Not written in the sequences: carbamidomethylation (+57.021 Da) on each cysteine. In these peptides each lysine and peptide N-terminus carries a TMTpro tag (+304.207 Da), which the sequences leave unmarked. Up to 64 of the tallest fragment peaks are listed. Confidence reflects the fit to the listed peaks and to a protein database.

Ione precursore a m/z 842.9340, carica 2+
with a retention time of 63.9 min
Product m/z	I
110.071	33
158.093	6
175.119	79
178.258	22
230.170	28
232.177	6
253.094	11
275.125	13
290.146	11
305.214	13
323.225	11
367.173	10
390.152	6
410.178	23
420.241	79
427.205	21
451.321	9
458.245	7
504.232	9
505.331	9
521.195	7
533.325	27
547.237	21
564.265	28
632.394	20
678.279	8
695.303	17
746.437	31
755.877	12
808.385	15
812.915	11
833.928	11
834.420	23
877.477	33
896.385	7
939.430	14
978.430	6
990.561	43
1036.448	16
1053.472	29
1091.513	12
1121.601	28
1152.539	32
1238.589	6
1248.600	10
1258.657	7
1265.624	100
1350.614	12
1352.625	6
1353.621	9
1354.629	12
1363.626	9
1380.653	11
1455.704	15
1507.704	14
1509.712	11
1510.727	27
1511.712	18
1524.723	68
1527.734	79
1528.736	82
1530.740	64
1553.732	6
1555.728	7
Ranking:
1. DIVNMLMHHDR (confidence 99%)
Modified residues: only the fixed ones; Molecular formula: C65[13C]7H118N20[15N]2O20S2; Monoisotopic mass: 1683.8510 Da; Error: +1.5 ppm; Cleavages seen: 10 of 10; Observed mass: 1683.853 Da; Residues whose order the peaks leave open: none
Peak annotations:
1265.624: y10
420.241: b1
175.119: y1
990.561: b6
110.071: immonium H
877.477: b5
1152.539: y9
746.437: b4
1053.472: y8
1121.601: b7
564.265: y4
533.325: b2
834.420: precursor-NH3 2+
410.178: y3-NH3
427.205: y3
547.237: y4-NH3
632.394: b3
695.303: y5
1036.448: y8-NH3
808.385: y6
939.430: y7
275.125: int. HH
305.214: cleaved tag
755.877: b10 2+
833.928: precursor-H2O 2+
253.094: int. HD
290.146: y2
1248.600: y10-NH3
505.331: a2
678.279: y5-NH3
521.195: int. MHHD
1258.657: b8
458.245: int. IVNM
158.093: y1-NH3
390.152: int. HHD

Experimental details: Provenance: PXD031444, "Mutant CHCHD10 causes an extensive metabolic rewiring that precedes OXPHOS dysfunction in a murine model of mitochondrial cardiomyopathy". The sample analysed here came from Mus musculus. Protease for the digest: trypsin. Tandem mass spectra were obtained on Orbitrap Fusion Lumos by means of HCD fragmentation.